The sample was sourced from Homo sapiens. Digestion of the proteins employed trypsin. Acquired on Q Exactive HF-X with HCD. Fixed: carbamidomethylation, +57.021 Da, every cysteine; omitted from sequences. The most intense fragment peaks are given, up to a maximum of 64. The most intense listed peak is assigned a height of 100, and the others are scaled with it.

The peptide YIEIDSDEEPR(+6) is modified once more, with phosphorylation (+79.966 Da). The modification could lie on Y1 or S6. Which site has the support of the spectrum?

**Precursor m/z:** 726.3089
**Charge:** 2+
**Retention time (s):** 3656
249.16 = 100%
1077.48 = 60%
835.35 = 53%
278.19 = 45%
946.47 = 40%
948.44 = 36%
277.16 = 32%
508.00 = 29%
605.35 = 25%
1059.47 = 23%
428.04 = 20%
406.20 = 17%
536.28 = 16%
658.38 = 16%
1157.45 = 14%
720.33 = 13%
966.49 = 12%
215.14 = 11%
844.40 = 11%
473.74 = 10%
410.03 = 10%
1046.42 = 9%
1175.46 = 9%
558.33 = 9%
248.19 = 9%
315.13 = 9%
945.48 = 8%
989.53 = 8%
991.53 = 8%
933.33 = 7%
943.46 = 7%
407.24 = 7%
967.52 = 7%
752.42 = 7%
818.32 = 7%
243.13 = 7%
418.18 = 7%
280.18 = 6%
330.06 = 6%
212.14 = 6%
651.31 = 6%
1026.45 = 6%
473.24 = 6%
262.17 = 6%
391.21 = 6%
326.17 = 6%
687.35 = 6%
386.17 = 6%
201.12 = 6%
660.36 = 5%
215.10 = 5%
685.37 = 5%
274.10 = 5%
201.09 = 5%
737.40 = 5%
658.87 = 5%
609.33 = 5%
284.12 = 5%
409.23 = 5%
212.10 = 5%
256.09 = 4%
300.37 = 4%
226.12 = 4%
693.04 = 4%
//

The modification is placed on S6, which gives YIEIDS(ph)DEEPR(+6). A fit to b(2)+ at 277.16, b(3)+ at 406.20 and y(8)+ at 1046.42 is obtained with S6 and not with Y1.

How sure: 99%
Annotated peaks: a(2)+ = 249.16, y(9)-H3PO4+ = 1077.48, y(7)-H3PO4+ = 835.35, y(2)+ = 278.19, y(8)-H3PO4+ = 948.44, b(2)+ = 277.16, b(3)+ = 406.20, y(4)+ = 536.28, y(9)-H2O+ = 1157.45, y(6)-H3PO4+ = 720.33, internal-IE-CO = 215.14, y(8)+ = 1046.42, y(9)+ = 1175.46, y(7)+ = 933.33, y(3)+ = 407.24, internal-IE = 243.13, y(7)-H3PO4++ = 418.18